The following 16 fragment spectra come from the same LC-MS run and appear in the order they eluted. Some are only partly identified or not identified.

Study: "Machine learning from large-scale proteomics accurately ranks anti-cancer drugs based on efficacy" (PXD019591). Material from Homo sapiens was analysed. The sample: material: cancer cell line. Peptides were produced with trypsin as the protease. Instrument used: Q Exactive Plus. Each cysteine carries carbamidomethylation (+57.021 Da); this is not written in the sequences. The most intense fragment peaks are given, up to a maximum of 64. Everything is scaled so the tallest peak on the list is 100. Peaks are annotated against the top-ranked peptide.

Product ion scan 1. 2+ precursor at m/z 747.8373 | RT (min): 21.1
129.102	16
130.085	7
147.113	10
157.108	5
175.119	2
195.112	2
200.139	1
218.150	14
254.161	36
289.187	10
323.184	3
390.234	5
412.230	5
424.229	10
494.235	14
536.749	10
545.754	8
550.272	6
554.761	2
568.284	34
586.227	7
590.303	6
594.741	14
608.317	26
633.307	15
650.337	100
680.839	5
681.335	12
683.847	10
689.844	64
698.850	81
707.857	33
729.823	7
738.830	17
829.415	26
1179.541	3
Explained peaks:
mz,ion
147.113,y1 +K
218.150,y2 +A
289.187,y3 +A
390.234,y4 +T
829.415,y8
254.161,b2 +RP
412.230,b4 +SA
129.102,y1-H2O
130.085,y1-NH3
200.139,y2-H2O
323.184,b3-H2O
568.284,b6-H3PO4
554.761,b11-H3PO4++
594.741,b11-H2O++
1179.541,b12-H3PO4
698.850,precursor-H3PO4++
738.830,precursor-H2O++
Ranked matches: {"RPSASS[+79.9663]PNNNTAAK": 0.75, "RPSAS[+79.9663]SPNNNTAAK": 0.20}

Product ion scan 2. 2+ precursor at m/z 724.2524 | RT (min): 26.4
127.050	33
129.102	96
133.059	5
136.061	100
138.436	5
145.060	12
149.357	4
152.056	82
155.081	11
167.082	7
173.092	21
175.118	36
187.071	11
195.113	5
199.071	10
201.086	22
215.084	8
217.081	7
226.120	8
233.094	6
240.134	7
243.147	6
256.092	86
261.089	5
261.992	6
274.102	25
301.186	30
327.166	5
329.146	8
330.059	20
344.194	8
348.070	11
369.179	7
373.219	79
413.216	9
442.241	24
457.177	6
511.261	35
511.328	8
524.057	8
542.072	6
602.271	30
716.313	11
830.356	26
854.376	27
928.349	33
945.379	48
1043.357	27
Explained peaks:
mz,ion
175.118,y1 +R
373.219,y3 +PT
1043.357,y8
145.060,b2 +GS
274.102,b3 +E
442.241,y4-H3PO4
602.271,y5-H3PO4
716.313,y6-H3PO4
830.356,y7-H3PO4
945.379,y8-H3PO4
127.050,b2-H2O
256.092,b3-H2O
199.071,internal SE-H2O
217.081,internal SE
233.094,internal EM-CO
261.089,internal EM
Ranked matches: {"GSEMDNNCS[+79.9663]PTR": 0.99}

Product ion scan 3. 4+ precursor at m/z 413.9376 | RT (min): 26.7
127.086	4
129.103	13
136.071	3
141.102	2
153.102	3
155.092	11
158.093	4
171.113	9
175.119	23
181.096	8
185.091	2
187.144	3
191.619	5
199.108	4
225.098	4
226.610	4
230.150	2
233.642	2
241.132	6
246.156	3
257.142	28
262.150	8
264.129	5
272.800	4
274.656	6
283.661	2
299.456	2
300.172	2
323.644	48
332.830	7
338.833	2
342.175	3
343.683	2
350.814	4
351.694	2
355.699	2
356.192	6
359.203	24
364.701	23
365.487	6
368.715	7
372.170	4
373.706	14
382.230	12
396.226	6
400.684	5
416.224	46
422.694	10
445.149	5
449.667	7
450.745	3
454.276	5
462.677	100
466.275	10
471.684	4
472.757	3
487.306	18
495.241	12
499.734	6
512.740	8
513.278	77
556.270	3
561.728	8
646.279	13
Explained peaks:
mz,ion
175.119,y1 +R
262.150,y2 +S
359.203,y3 +P
416.224,y4 +G
513.278,y5 +P
257.142,y5++
356.192,y7++ +PT
471.684,b7++
158.093,y1-NH3
342.175,y3-NH3
382.230,b3-H3PO4
191.619,b3-H3PO4++
646.279,b5-H3PO4
323.644,b5-H3PO4++
372.170,b6-H3PO4++
422.694,b7-H3PO4++
462.677,b7-H2O++
561.728,b9-H2O++
171.113,internal PT-CO
181.096,internal PT-H2O
185.091,internal PS
199.108,internal PT
Ranked matches: {"RRS[+79.9663]PS[+79.9663]PTPTPGPSR": 0.98}

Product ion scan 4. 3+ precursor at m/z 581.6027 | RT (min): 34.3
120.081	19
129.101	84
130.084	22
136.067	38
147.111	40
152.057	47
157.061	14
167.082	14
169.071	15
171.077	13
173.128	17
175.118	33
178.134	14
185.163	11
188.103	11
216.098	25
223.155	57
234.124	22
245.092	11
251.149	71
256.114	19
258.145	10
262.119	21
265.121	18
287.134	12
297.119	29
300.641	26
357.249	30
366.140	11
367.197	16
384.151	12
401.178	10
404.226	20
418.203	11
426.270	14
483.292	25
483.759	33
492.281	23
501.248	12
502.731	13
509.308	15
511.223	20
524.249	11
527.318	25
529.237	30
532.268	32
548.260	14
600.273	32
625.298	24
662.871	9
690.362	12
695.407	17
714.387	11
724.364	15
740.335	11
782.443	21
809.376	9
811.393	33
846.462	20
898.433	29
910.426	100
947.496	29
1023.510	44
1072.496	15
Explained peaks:
mz,ion
147.111,y1 +K
357.249,y3 +PI
524.249,y4 +S[+79.9663]
625.298,y5 +T
724.364,y6 +V
811.393,y7 +S
898.433,y8 +S
1072.496,y10 +SS
401.178,b4
529.237,b5 +Q
600.273,b6 +A
129.101,y1-H2O
130.084,y1-NH3
426.270,y4-H3PO4
527.318,y5-H3PO4
297.119,b3-NH3
384.151,b4-NH3
511.223,b5-H2O
740.335,b8-H2O
287.134,internal SQA
Ranked matches: {"QGQSQAASSSSVTS[+79.9663]PIK": 0.99}

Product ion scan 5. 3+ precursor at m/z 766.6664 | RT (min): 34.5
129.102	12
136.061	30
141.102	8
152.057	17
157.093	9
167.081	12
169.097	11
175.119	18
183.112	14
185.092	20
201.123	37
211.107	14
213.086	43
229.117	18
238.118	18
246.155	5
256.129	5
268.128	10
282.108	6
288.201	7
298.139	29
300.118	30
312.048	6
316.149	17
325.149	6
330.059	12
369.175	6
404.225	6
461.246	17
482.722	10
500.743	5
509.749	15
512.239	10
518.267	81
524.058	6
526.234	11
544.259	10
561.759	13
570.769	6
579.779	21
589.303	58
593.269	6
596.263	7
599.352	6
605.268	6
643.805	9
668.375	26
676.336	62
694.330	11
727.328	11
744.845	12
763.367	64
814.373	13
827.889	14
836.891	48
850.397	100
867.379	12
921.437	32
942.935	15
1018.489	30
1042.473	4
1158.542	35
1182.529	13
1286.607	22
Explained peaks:
mz,ion
175.119,y1 +R
246.155,y2 +A
404.225,y4 +SA
461.246,y5 +G
518.267,y6 +G
589.303,y7 +A
676.336,y8 +S
763.367,y9 +S
850.397,y10 +S
921.437,y11 +A
1018.489,y12 +P
509.749,y12++
229.117,b2 +EV
316.149,b3 +S
1042.473,b11
500.743,y12-H2O++
544.259,y13-H3PO4++
1158.542,y14-H3PO4
579.779,y14-H3PO4++
1286.607,y16-H3PO4
643.805,y16-H3PO4++
694.330,y17-H3PO4++
836.891,y20-H3PO4++
942.935,y22-H3PO4++
211.107,b2-H2O
298.139,b3-H2O
1182.529,b13-H3PO4
201.123,a2
141.102,internal PA-CO
167.081,internal SP-H2O
169.097,internal PA
185.092,internal SP
213.086,internal PD
238.118,internal PAS-H2O
256.129,internal PAS
282.108,internal SPD-H2O
300.118,internal SPD
Ranked matches: {"EVSPDPSTTGAAS[+79.9663]PASSSAGGSAAR": 0.99}

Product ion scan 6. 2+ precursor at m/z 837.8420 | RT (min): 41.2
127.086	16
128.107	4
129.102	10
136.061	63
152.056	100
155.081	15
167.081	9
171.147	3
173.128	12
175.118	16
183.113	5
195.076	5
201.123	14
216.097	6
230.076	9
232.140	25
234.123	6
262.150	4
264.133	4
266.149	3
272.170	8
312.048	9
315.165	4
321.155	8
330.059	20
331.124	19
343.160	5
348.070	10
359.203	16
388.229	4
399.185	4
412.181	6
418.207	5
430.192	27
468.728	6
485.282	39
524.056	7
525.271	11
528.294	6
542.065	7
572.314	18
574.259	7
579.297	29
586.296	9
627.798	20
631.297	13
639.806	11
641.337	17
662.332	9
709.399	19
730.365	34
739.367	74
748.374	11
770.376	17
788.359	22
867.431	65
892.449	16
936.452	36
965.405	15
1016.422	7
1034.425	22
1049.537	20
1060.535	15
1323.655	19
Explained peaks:
mz,ion
175.118,y1 +R
232.140,y2 +G
388.229,y4 +GV
485.282,y5 +P
572.314,y6 +S
965.405,y9 +PES[+79.9663]
201.123,b2 +VT
315.165,b3 +N
430.192,b4 +D
641.337,y7-H3PO4
770.376,y8-H3PO4
867.431,y9-H3PO4
1034.425,y10-H3PO4
574.259,y11-H3PO4++
183.113,b2-H2O
412.181,b4-H2O
525.271,b5-H2O
173.128,a2
331.124,internal TND
343.160,internal NDI
Ranked matches: {"VTNDIS[+79.9663]PES[+79.9663]SPGVGR": 0.90, "VTNDIS[+79.9663]PESS[+79.9663]PGVGR": 0.10}

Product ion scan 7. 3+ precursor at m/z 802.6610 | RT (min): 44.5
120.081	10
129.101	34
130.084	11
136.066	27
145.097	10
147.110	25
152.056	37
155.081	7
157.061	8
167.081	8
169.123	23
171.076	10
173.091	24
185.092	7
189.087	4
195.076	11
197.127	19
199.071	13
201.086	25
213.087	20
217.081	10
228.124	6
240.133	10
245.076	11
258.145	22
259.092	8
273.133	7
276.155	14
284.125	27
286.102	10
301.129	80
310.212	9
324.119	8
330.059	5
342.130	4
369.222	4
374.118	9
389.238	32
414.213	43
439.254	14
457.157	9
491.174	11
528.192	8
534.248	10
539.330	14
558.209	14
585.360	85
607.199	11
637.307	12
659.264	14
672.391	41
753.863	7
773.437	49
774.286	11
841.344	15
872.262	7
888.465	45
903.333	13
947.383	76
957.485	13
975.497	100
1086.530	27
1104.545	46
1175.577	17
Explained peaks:
mz,ion
147.110,y1 +K
276.155,y2 +E
389.238,y3 +L
585.360,y5 +PV
672.391,y6 +S
773.437,y7 +T
888.465,y8 +D
975.497,y9 +S
1104.545,y10 +E
1175.577,y11 +A
491.174,b5
872.262,b8 +S[+79.9663]VD
129.101,y1-H2O
130.084,y1-NH3
258.145,y2-H2O
957.485,y9-H2O
1086.530,y10-H2O
157.061,b2-H2O
659.264,b7-H3PO4
774.286,b8-H3PO4
903.333,b9-H3PO4
145.097,internal TA-CO
155.081,internal TA-H2O
167.081,internal SP-H2O
171.076,internal TS-H2O
173.091,internal TA
185.092,internal SP
189.087,internal TS
197.127,internal PV
199.071,internal ES-H2O
201.086,internal AE
217.081,internal ES
245.076,internal DE
259.092,internal EE
310.212,internal PVL
374.118,internal DEE
439.254,internal PVLE
Ranked matches: {"SSSNDS[+79.9663]VDEETAESDTSPVLEK": 0.80, "SS[+79.9663]SNDSVDEETAESDTSPVLEK": 0.10}

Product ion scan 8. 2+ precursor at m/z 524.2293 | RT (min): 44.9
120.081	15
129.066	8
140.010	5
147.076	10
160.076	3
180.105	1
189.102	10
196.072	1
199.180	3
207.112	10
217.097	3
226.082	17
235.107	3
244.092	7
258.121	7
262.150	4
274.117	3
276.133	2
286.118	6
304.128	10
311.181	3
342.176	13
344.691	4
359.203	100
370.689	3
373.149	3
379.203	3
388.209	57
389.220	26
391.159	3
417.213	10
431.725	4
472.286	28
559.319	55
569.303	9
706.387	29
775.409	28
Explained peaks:
mz,ion
262.150,y2 +SR
359.203,y3 +P
472.286,y4 +L
559.319,y5 +S
706.387,y6 +F
342.176,y3-NH3
344.691,y6-H2O++
775.409,y7-H3PO4
388.209,y7-H3PO4++
431.725,y8-H3PO4++
244.092,b3-H3PO4
391.159,b4-H3PO4
147.076,a2
207.112,internal FS-CO
217.097,internal FS-H2O
235.107,internal FS
120.081,imm. F
Ranked matches: {"SSS[+79.9663]FSLPSR": 0.95}

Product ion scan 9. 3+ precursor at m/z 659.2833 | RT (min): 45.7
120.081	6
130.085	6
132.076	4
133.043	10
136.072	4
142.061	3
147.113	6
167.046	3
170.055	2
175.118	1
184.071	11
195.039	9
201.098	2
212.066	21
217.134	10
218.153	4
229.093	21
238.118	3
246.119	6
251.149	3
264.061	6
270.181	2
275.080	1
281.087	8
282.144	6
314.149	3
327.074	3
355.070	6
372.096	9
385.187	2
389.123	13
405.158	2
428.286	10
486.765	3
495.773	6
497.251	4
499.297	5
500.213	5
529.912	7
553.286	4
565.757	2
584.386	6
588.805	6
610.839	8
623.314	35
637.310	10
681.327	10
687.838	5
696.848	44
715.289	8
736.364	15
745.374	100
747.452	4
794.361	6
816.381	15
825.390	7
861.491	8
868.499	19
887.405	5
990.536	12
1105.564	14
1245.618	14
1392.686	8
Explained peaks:
mz,ion
147.113,y1 +K
218.153,y2 +A
428.286,y4 +PL
584.386,y5 +R
747.452,y6 +Y
861.491,y7 +N
990.536,y8 +E
495.773,y8++
1105.564,y9 +D
553.286,y9++
588.805,y10++ +A
794.361,y13++ +PFS[+79.9663]
529.912,y13+++
229.093,b2 +NN
389.123,b3 +C
130.085,y1-NH3
486.765,y8-H2O++
1245.618,y11-H3PO4
623.314,y11-H3PO4++
1392.686,y12-H3PO4
696.848,y12-H3PO4++
745.374,y13-H3PO4++
825.390,y14-H3PO4++
212.066,b2-NH3
372.096,b3-NH3
201.098,a2
275.080,internal NC
405.158,internal CPF
120.081,imm. F
133.043,imm. C(cam)
Ranked matches: {"NNCPFS[+79.9663]ADENYRPLAK": 0.99}

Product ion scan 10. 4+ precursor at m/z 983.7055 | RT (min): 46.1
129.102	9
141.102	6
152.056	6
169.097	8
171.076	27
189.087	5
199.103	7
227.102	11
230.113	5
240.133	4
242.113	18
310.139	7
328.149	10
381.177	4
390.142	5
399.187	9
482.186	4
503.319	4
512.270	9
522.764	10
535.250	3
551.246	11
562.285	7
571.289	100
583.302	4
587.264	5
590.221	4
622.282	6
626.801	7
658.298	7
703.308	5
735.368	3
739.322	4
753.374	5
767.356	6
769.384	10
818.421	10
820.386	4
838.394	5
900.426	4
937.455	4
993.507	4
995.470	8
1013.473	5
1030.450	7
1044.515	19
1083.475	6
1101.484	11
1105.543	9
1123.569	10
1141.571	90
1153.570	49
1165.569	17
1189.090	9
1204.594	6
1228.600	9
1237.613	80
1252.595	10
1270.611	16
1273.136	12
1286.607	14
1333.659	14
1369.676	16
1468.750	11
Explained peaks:
mz,ion
503.319,y4
818.421,y7 +GEE
1044.515,y9 +PE
522.764,y9++
1141.571,y10 +P
571.289,y10++
1270.611,y11 +E
1369.676,y12 +V
1468.750,y13 +V
1286.607,y23++
189.087,b2 +ST
587.264,b6
658.298,b7 +A
900.426,b9 +IE
129.102,y1-H2O
1123.569,y10-H2O
562.285,y10-H2O++
1252.595,y11-H2O
626.801,y11-H2O++
1153.570,y21-H3PO4++
1189.090,y22-H3PO4++
1237.613,y23-H3PO4++
1273.136,y24-H3PO4++
171.076,b2-H2O
242.113,b3-H2O
753.374,b8-H2O
141.102,internal AP-CO
169.097,internal AP
227.102,internal PE
230.113,internal TQ
240.133,internal APA
310.139,internal PET-H2O
328.149,internal PET
381.177,internal PPEG
390.142,internal CTQ
399.187,internal TAPE
512.270,internal PETAI
Ranked matches: {"STAPETAIECTQAPAPAS[+79.9663]EDEKVVVEPPEGEEKVEK": 0.90}

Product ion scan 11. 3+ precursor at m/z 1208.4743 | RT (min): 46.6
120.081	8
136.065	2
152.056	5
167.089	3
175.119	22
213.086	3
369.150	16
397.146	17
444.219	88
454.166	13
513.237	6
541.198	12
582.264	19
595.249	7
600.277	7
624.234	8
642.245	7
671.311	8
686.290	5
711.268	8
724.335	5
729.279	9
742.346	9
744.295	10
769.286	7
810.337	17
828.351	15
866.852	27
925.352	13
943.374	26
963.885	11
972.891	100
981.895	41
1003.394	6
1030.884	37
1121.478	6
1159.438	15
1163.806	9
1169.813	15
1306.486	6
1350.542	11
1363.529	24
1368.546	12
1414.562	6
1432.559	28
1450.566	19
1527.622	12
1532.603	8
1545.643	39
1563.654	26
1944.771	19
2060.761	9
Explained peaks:
mz,ion
175.119,y1 +R
444.219,y4 +PGD
769.286,y7 +ASS[+79.9663]
1003.394,y9 +YA
1306.486,y12 +SSE
2060.761,y19
1030.884,y19++
397.146,b4
454.166,b5 +G
541.198,b6 +S
642.245,b7 +T
729.279,b8 +S
828.351,b9 +V
943.374,b10 +D
1159.438,b12 +SE
1363.529,b14 +GF
1450.566,b15 +S
1563.654,b16 +I
513.237,y5-H3PO4
600.277,y6-H3PO4
671.311,y7-H3PO4
742.346,y8-H3PO4
1121.478,y11-H3PO4
1368.546,y13-H3PO4
981.895,y19-H3PO4++
624.234,b7-H2O
711.268,b8-H2O
810.337,b9-H2O
1432.559,b15-H2O
1545.643,b16-H2O
369.150,a4
213.086,internal PD
595.249,internal PDTGSH
120.081,imm. F
Ranked matches: {"DSGHGSTSVDSEGFSIPDTGSHCSSEYAASS[+79.9663]PGDR": 0.95}

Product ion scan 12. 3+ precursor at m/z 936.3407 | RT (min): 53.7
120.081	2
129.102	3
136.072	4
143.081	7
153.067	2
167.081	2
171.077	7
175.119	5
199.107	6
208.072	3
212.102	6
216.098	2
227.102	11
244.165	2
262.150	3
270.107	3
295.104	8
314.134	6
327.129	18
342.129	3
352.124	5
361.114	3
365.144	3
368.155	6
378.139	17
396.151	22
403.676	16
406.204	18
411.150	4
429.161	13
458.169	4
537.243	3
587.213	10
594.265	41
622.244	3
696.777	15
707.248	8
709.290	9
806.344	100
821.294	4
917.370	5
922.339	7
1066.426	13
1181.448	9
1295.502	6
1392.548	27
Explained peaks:
mz,ion
175.119,y1 +R
262.150,y2 +S
406.204,y4 +GS
537.243,y5 +M
594.265,y6 +G
709.290,y7 +D
806.344,y8 +P
403.676,y8++
1066.426,y10 +ME
1181.448,y11 +D
1295.502,y12 +N
1392.548,y13 +P
696.777,y13++
917.370,y9-H2O
208.072,b2-H2O
295.104,b3-H3PO4
396.151,b4-H3PO4
622.244,b6-H3PO4
199.107,internal TP
212.102,internal PN
216.098,internal NT
227.102,internal PE
270.107,internal PDG
314.134,internal PES
327.129,internal PND
342.129,internal EPD
361.114,internal NDM
429.161,internal PESD
458.169,internal PNDM
587.213,internal PNDME
707.248,internal PESDYD
Ranked matches: {"[-17.0265]-QNS[+79.9663]TPESDYDNTPNDMEPDGMGSSR": 0.55, "[-17.0265]-QNST[+79.9663]PESDYDNTPNDMEPDGMGSSR": 0.25, "[-17.0265]-QNSTPESDYDNT[+79.9663]PNDMEPDGMGSSR": 0.05, "[-17.0265]-QNSTPESDY[+79.9663]DNTPNDMEPDGMGSSR": 0.05}

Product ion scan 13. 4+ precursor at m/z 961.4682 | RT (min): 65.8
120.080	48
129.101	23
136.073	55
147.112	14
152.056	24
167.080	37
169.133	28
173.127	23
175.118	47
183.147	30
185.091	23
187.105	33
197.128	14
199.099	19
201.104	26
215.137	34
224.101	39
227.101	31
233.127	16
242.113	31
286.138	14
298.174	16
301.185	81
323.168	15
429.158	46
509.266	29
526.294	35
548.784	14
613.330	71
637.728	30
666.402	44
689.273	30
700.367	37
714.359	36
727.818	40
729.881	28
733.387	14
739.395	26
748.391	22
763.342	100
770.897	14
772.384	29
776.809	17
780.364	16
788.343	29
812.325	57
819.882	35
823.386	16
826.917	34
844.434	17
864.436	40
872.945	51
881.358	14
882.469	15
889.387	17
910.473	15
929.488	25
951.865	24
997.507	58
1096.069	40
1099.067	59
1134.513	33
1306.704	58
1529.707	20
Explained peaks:
mz,ion
175.118,y1 +R
666.402,y5
882.469,y7 +TD
997.507,y8 +D
548.784,y9++ +V
1306.704,y11 +PI
526.294,b5
1529.707,b14
509.266,b5-NH3
136.073,imm. Y
Ranked matches: {"GIQNIDPESDPYVTPGS[+79.9663]VLGGTATSPIVDTDHQLLR": 0.15, "GIQNIDPESDPY[+79.9663]VTPGSVLGGTATSPIVDTDHQLLR": 0.10, "GIQNIDPESDPYVT[+79.9663]PGSVLGGTATSPIVDTDHQLLR": 0.10, "GIQNIDPESDPYVTPGSVLGGTATS[+79.9663]PIVDTDHQLLR": 0.10}

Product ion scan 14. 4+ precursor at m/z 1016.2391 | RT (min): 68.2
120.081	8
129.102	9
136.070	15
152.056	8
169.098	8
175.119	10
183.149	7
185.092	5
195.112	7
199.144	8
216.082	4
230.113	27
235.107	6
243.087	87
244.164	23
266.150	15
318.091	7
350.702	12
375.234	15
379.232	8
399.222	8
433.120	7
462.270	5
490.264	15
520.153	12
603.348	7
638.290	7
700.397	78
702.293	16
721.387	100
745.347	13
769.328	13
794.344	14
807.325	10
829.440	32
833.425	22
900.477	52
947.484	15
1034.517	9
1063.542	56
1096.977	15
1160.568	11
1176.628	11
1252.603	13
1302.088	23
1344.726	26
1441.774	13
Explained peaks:
mz,ion
175.119,y1 +R
375.234,y3 +SL
490.264,y4 +D
603.348,y5 +L
700.397,y6 +P
350.702,y6++
829.440,y7 +E
900.477,y8 +A
1063.542,y9 +Y
1176.628,y10 +L
1344.726,y12 +PA
1441.774,y13 +P
721.387,y13++
702.293,b13++
794.344,b15++ +PS
1096.977,b21++
807.325,b8-H3PO4
745.347,b15-H3PO4++
1302.088,b25-H2O++
169.098,internal PA
185.092,internal PS
195.112,internal PP
235.107,internal YA
266.150,internal PPA
379.232,internal PPAL
Ranked matches: {"ADS[+79.9663]HEGEVAEGKLPSPPGPQELLDSPPALYAEPLDSLR": 0.85, "ADSHEGEVAEGKLPS[+79.9663]PPGPQELLDSPPALYAEPLDSLR": 0.05}

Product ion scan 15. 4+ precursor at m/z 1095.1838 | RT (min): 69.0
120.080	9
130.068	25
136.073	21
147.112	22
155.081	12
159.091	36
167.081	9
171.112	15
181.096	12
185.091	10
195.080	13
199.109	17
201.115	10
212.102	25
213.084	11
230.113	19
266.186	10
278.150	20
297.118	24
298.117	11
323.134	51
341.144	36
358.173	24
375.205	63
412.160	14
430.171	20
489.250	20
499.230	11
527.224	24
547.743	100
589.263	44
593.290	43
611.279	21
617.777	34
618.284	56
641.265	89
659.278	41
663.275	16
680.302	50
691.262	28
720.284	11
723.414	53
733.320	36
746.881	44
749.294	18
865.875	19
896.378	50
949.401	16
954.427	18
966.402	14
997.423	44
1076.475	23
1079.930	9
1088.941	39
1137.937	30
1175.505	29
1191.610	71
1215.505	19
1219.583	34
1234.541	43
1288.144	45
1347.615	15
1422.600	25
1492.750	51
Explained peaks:
mz,ion
147.112,y1 +K
278.150,y2 +M
375.205,y3 +P
489.250,y4 +N
618.284,y5 +E
733.320,y6 +D
896.378,y7 +Y
997.423,y8 +T
547.743,y9++ +P
230.113,b2 +QT
358.173,b3 +Q
659.278,b5 +WD
954.427,b8 +PPT
1076.475,y9-H2O
589.263,y10-H3PO4++
1234.541,y11-H3PO4
617.777,y11-H3PO4++
1347.615,y12-H3PO4
1422.600,y26-H3PO4++
212.102,b2-H2O
213.084,b2-NH3
341.144,b3-NH3
527.224,b4-NH3
641.265,b5-H2O
155.081,internal PG
171.112,internal LG
181.096,internal PT-H2O
199.109,internal PT
430.171,internal QWD
611.279,internal PPTWE
720.284,internal PTYDEN
136.073,imm. Y
159.091,imm. W
Ranked matches: {"QTQWDPPTWES[+79.9663]PGDDASLEHEAEMDLGT[+79.9663]PTYDENPMK": 0.85, "QTQWDPPTWESPGDDAS[+79.9663]LEHEAEMDLGT[+79.9663]PTYDENPMK": 0.05}

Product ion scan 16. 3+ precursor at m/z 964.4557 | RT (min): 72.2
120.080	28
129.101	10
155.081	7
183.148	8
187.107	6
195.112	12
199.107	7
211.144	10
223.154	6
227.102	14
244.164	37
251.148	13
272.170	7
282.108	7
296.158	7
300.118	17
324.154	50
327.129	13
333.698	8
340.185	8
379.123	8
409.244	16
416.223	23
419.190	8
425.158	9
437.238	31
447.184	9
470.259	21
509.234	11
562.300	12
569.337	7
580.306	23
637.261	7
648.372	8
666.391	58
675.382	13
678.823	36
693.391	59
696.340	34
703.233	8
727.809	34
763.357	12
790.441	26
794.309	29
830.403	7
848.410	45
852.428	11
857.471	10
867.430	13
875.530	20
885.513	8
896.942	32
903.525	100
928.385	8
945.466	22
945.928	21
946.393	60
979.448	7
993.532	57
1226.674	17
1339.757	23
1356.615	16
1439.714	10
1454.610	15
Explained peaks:
mz,ion
244.164,y2 +PK
187.107,y3++ +E
470.259,y4 +P
637.261,y5 +S[+79.9663]
946.393,y8 +PPD
251.148,b2 +HL
580.306,b5 +LTD
693.391,b6 +L
790.441,b7 +P
903.525,b8 +L
1226.674,b11 +PPE
1339.757,b12 +L
129.101,y1-H2O
848.410,y8-H3PO4
928.385,y8-H2O
1454.610,y14-H3PO4
727.809,y14-H3PO4++
945.928,y18-H3PO4++
562.300,b5-H2O
675.382,b6-H2O
885.513,b8-H2O
223.154,a2
875.530,a8
155.081,internal PG
183.148,internal LP-CO
195.112,internal PP
199.107,internal PE-CO
211.144,internal LP
227.102,internal PE
324.154,internal PPE
327.129,internal PGGD
340.185,internal PEL
437.238,internal LPPE
703.233,internal PPDS[+79.9663]PE
Ranked matches: {"HLLTDLPLPPELPGGDLS[+79.9663]PPDS[+79.9663]PEPK": 0.90}